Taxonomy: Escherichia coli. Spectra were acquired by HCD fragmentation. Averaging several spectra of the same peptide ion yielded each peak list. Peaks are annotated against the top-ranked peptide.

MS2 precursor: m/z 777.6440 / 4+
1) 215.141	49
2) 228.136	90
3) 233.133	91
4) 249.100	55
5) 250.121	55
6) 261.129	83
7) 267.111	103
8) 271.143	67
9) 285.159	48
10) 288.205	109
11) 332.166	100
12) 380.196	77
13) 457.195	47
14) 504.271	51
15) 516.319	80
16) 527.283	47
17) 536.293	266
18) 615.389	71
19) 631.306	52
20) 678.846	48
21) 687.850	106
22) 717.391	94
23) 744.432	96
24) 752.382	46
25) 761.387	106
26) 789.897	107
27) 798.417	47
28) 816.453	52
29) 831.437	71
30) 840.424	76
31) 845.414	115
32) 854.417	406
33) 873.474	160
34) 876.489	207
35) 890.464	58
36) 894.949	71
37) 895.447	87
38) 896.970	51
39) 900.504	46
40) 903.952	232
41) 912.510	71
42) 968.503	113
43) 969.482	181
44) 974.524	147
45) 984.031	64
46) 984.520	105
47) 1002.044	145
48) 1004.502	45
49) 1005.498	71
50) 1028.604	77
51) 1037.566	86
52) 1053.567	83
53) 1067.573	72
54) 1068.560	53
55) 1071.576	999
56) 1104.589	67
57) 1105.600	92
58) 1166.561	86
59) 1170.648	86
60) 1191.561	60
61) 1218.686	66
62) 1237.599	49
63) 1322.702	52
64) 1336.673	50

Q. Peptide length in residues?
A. It has 26 residues.

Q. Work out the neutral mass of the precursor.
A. Applying (m/z − 1.00728) × 4 yields 3106.547 Da.

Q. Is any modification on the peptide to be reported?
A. No, none to report.

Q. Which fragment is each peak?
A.
288.21 y2
516.32 y4
615.39 y5
744.43 y6
873.47 y7
974.52 y8
1071.58 y9
536.29 y9++
1170.65 y10
267.11 b2
380.20 b3
631.31 b10++
687.85 b11++
761.39 b12++
789.90 b13++
854.42 b14++
903.95 b15++
969.48 b16++
1053.57 y9-H2O
527.28 y9-H2O++
249.10 b2-H2O
678.85 b11-H2O++
752.38 b12-H2O++
845.41 b14-H2O++
894.95 b15-H2O++
895.45 b15-NH3++
457.20 internal PTEE

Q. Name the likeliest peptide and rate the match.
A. EHIKLHNMEELFGEVMVPTEEVVEIR
Reliability: 99%

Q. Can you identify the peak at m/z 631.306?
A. The signal at m/z 631.306 is annotated b10++: the first 10 residues (EHIKLHNMEE), charge 2+.

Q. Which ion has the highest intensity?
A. The signal at m/z 1071.576 corresponds to y9, namely the last 9 residues (PTEEVVEIR), charge 1+.

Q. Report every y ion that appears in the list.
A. y2, y4, y5, y6, y7, y8, y9 and y10.

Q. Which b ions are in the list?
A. b2, b3, b10, b11, b12, b13, b14, b15 and b16.